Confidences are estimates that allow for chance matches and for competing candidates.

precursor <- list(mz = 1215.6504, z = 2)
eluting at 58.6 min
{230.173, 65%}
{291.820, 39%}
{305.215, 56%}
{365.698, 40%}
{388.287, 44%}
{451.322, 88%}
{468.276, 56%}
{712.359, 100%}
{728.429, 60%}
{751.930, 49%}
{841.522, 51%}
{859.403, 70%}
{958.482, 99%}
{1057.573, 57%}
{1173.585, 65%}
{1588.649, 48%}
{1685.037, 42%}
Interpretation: [TMTpro]-YEDFVVDGFNVLYNK[TMTpro]
Confidence: 99%
Modifications: a TMTpro tag on the N-terminus and a TMTpro tag on K15; Molecular formula: C102[13C]14H170N20[15N]4O32; Calculated mass: 2429.2764 Da; Precursor error: +4.0 ppm; Share of listed intensity explained: 62%; Bonds covered: 8 of 14; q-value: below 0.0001; Protein match: Pyridoxal-dependent decarboxylase domain-containing protein 1 (Pdxdc1, Q99K01); Protein's organism: Mus musculus; Precursor neutral mass: 2429.286 Da; Order not shown by the fragments: E2-D3, D7-V11, Y13-N14
Ion assignments:
{230.173, 65%} ?
{291.820, 39%} ?
{305.215, 56%} whole tag
{365.698, 40%} ?
{388.287, 44%} ?
{451.322, 88%} y1
{468.276, 56%} b1
{712.359, 100%} b3
{728.429, 60%} y3
{751.930, 49%} ?
{841.522, 51%} y4
{859.403, 70%} b4
{958.482, 99%} b5
{1057.573, 57%} b6
{1173.585, 65%} ?
{1588.649, 48%} ?
{1685.037, 42%} ?

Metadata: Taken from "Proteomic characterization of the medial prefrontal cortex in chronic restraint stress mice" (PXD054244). The sample analysed here came from Mus musculus. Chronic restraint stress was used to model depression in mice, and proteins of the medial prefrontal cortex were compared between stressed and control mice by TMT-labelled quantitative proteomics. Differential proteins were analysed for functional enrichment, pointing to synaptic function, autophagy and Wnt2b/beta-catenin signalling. Sample details: material: medial prefrontal cortex. Digestion enzyme: trypsin. Mass spectrometer used: Orbitrap Fusion Lumos.